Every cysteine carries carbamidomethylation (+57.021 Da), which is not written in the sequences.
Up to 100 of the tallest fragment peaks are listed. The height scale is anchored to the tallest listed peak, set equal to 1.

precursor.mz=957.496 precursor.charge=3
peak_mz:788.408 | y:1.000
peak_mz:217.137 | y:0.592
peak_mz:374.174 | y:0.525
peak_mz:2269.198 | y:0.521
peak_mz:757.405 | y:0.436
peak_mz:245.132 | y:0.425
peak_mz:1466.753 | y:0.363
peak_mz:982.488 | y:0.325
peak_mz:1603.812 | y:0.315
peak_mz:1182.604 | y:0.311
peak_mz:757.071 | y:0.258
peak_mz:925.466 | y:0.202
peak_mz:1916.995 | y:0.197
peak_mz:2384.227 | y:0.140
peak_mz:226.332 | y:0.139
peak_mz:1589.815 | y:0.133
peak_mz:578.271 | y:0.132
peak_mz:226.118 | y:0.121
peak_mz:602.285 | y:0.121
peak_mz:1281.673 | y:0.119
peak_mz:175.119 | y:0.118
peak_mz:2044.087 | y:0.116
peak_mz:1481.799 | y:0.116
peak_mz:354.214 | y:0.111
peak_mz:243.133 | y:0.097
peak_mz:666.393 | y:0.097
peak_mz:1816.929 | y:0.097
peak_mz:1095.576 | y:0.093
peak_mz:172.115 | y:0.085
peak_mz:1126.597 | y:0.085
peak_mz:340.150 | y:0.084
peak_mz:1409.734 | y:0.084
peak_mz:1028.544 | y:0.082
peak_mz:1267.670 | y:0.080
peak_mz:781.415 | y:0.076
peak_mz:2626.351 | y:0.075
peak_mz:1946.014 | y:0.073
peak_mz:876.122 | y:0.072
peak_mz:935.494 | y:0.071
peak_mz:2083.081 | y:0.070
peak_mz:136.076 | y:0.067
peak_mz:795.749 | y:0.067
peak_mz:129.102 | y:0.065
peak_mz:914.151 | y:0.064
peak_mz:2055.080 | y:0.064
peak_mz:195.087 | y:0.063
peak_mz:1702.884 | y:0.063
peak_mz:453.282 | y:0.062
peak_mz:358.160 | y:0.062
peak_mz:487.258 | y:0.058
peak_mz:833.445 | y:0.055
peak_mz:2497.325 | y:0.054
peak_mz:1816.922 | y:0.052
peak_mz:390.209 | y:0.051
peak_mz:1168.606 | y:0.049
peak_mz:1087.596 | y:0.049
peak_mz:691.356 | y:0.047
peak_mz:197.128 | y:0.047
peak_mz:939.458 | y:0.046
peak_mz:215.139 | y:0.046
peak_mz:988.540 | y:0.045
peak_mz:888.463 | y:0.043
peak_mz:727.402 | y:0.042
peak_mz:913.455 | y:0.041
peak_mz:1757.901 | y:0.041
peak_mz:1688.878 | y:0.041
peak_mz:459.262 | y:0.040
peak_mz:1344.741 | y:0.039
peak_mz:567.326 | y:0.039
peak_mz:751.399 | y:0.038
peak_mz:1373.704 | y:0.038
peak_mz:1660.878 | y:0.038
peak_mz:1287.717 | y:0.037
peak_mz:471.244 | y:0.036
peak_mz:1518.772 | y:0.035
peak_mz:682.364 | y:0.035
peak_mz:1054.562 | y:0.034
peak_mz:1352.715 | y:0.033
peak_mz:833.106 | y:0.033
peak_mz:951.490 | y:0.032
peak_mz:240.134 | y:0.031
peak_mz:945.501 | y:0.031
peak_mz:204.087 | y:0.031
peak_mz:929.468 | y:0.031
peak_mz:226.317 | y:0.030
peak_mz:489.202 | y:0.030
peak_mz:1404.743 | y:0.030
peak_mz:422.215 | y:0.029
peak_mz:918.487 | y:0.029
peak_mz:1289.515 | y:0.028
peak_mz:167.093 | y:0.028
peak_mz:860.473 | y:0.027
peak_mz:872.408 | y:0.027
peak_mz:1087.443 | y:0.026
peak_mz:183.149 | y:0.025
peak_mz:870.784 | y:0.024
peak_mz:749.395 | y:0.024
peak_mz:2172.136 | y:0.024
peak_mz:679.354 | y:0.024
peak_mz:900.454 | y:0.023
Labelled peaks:
ion	m/z
y1	175.119
y4	390.209
y6	578.271
y7	691.356
y8	788.408
y9	925.466
y10	982.488
y11	1095.576
y12	1182.604
y13	1281.673
y14	1352.715
y15	1409.734
y16	1466.753
y17	1603.812
y18	1702.884
y19	1816.922
y21	2044.087
y22	2172.136
y23	2269.198
y24	2384.227
y25	2497.325
y25^3	833.106
y26	2626.351
y26^3	876.122
b2	245.132
b3	374.174
b4	487.258
b5	602.285
b9	1054.562
b10	1168.606
b11	1267.670
b12	1404.743
b14	1518.772
b15	1589.815
b16	1688.878
b17^2	888.463
b19	1946.014
b20	2083.081
y19-NH3^2	900.454
y23-NH3^2	1126.597
b17-H2O	1757.901
a2	217.137
a4	459.262
a16	1660.878
a20	2055.080
p-H2O^3	951.490
internal-HG-CO	167.093
internal-HG	195.087
internal-LE-CO	215.139
internal-PQ	226.118
internal-LE	243.133
internal-EID-H2O	340.150
internal-PQK	354.214
internal-EID	358.160
internal-PQKV	453.282
internal-LEID	471.244
internal-PQKVN	567.326
internal-PQKVNV	666.393
y25^3+i	833.445
Match: MLEIDPQKVNVHGGAVSLGHPIGMSGAR
Reliability: 99%
Calculated monoisotopic mass: 2869.4691 Da
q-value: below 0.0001
Precursor neutral mass: 2869.466 Da

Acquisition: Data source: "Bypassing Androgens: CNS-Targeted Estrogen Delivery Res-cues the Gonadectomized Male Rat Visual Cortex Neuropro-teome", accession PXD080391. The sample was obtained from Rattus norvegicus. Digestion: trypsin. Instrument = Orbitrap Exploris 480.